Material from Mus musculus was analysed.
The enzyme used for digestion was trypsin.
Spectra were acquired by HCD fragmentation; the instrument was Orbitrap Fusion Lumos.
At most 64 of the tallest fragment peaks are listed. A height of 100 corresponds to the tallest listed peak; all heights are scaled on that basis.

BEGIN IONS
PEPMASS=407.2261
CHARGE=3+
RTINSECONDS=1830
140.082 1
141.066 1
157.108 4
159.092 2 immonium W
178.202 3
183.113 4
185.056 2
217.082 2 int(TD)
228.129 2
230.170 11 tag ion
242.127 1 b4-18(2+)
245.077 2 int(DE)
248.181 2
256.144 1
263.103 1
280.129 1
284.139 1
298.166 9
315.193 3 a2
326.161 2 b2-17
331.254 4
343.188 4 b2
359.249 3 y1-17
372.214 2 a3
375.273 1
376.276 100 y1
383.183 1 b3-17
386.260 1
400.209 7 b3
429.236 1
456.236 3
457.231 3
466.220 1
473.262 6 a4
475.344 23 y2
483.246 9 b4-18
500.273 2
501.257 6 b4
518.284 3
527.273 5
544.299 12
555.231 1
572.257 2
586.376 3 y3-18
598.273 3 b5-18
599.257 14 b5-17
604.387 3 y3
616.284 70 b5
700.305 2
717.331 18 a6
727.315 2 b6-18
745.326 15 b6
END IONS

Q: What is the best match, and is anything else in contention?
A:
  RWGTDEVK[TMT6plex], probability 99%

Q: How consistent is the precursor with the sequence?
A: The computed m/z is 407.2259; the error is therefore +0.4 ppm.

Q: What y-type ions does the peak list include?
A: y1, y2 and y3.